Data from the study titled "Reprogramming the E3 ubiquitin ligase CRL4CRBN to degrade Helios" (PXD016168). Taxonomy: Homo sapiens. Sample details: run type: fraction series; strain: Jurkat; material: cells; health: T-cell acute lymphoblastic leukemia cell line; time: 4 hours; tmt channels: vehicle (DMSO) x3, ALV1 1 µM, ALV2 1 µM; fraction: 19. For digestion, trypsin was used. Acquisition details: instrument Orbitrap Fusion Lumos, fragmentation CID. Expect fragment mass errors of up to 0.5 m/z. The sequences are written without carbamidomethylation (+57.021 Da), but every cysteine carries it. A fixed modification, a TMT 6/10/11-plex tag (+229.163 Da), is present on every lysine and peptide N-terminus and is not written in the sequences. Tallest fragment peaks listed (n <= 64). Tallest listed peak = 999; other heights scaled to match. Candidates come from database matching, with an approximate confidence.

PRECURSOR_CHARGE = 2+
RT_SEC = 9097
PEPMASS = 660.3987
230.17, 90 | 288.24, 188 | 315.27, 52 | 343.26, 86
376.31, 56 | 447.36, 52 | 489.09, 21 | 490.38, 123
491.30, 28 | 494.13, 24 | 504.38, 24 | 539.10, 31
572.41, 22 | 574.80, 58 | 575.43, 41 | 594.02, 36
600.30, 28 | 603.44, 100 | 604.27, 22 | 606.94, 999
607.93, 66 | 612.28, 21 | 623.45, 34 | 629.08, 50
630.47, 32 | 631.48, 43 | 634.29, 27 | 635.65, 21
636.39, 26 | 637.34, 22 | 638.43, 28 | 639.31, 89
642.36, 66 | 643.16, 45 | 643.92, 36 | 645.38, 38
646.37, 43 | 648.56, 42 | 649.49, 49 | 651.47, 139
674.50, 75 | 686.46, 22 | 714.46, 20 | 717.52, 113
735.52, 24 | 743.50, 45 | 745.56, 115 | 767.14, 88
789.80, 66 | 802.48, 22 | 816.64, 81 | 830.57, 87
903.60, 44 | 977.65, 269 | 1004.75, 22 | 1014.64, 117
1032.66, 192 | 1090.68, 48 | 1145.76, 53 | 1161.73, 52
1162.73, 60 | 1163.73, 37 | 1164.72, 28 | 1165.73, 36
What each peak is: 288.24 [y_2], 504.38 [y_4], 646.37 [y_6], 717.52 [y_7], 830.57 [y_8], 977.65 [y_9], 343.26 [b_1], 490.38 [b_2], 603.44 [b_3], 674.50 [b_4], 745.56 [b_5], 816.64 [b_6], 903.60 [b_7], 1032.66 [b_8], 1145.76 [b_9], 1014.64 [b_8-H2O], 651.47 [precursor-H2O 2+], 491.30 [b_2 13C], 604.27 [b_3 13C]
Best hit: IFIAAASEIR
Confidence: confident, 99%
Calculated mass: 1318.7812 Da | Precursor error: +1.3 ppm | Explained intensity: 40% | Backbone bonds with an ion: 9 of 9 | Protein match: BBSome complex member BBS7 (BBS7, Q8IWZ6) | Protein positions: 82-91 | Protein's organism: Homo sapiens | Observed mass: 1318.783 Da | Order not shown by the fragments: none